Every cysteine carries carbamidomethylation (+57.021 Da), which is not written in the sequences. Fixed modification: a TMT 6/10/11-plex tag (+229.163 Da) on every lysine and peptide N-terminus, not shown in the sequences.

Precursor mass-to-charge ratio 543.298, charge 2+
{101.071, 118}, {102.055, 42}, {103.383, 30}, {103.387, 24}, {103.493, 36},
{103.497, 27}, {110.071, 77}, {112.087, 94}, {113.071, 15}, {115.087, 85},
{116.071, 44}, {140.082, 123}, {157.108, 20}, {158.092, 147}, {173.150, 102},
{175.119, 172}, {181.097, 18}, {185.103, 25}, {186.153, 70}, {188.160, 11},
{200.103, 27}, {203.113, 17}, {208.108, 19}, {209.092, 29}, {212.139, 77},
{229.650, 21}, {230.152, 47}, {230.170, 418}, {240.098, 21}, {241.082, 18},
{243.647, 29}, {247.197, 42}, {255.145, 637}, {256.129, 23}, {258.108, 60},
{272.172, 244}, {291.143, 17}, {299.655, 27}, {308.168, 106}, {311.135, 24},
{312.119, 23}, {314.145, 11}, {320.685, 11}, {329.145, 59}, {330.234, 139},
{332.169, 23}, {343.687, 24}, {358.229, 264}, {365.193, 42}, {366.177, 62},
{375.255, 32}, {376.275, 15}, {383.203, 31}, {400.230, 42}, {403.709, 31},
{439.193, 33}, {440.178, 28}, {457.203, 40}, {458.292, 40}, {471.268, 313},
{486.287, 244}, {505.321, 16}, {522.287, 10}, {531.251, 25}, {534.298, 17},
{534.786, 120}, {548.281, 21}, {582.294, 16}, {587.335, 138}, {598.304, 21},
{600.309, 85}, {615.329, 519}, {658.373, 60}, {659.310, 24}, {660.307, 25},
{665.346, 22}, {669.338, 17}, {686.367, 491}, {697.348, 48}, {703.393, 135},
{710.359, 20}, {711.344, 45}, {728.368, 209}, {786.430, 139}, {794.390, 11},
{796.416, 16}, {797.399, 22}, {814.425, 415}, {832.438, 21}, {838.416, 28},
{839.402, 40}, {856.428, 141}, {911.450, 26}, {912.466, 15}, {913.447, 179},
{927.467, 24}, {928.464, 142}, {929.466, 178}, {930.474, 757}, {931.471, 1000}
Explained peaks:
* 175.119 = y1 +R
* 272.172 = y2 +P
* 400.230 = y3 +Q
* 471.268 = y4 +A
* 600.309 = y5 +E
* 728.368 = y6 +Q
* 358.229 = b1 +Q
* 486.287 = b2 +Q
* 615.329 = b3 +E
* 686.367 = b4 +A
* 814.425 = b5 +Q
* 157.108 = y1-H2O
* 158.092 = y1-NH3
* 255.145 = y2-NH3
* 383.203 = y3-NH3
* 582.294 = y5-H2O
* 710.359 = y6-H2O
* 711.344 = y6-NH3
* 598.304 = b3-NH3
* 669.338 = b4-NH3
* 796.416 = b5-H2O
* 797.399 = b5-NH3
* 330.234 = a1
* 458.292 = a2
* 587.335 = a3
* 658.373 = a4
* 786.430 = a5
* 534.298 = prec-H2O^2
* 534.786 = prec-NH3^2
* 200.103 = internal AQ
* 240.098 = internal QE-H2O
* 258.108 = internal QE
* 311.135 = internal QEA-H2O
* 329.145 = internal QEA
* 457.203 = internal QEAQ
* 101.071 = imm Q
* 102.055 = imm E
* 112.087 = imm R-NH3
* 230.170 = cleaved tag
Match: QQEAQPR [99%]
Mods: only the fixed ones
Elemental formula: C42[13C]4H77N14[15N]O15
Calculated monoisotopic mass: 1084.5828 Da
Matched intensity: 56%
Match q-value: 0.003
Protein match: Ethanolamine-phosphate cytidylyltransferase (Pcyt2, O88637)
Order not shown by the fragments: none

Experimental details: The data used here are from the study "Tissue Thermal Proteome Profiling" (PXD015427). The material is from Rattus norvegicus. The sample was digested using trypsin. Spectra were acquired by HCD fragmentation; the instrument was Q Exactive.